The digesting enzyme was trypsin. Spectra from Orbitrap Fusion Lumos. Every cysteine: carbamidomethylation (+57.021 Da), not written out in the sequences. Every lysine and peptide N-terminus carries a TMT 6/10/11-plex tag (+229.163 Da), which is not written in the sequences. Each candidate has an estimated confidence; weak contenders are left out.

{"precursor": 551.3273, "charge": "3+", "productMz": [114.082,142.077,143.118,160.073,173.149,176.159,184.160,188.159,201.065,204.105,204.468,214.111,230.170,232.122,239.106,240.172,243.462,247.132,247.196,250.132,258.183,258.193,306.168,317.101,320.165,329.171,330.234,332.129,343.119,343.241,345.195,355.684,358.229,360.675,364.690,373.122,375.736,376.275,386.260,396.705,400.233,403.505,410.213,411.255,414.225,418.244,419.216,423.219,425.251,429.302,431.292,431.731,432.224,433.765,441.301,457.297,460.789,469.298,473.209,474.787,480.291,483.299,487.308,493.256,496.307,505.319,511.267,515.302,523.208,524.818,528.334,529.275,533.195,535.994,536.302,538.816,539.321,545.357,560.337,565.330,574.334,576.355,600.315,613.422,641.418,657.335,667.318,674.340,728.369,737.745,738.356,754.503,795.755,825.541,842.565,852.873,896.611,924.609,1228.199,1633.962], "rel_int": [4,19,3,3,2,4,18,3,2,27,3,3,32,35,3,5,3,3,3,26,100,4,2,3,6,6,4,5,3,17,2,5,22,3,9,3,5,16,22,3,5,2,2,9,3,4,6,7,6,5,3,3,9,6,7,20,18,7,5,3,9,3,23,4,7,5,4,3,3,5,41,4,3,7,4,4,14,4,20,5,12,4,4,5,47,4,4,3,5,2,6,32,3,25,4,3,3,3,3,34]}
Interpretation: QVAILAVAGAEK with an aluminium ion in place of three protons (+23.958 Da) (unlocalised) 90%
Peak identities:
376.275  y1+ +K
529.275  y2+ +E[+23.9581]
600.315  y3+ +A
657.335  y4+ +G
329.171  y4++
728.369  y5+ +A
364.690  y5++
414.225  y6++ +V
358.229  b1+ +Q
457.297  b2+ +V
528.334  b3+ +A
641.418  b4+ +I
754.503  b5+ +L
825.541  b6+ +A
924.609  b7+ +V
511.267  y2-H2O+
320.165  y4-H2O++
355.684  y5-H2O++
330.234  a1+
429.302  a2+
613.422  a4+
896.611  a7+
230.170  cleaved tag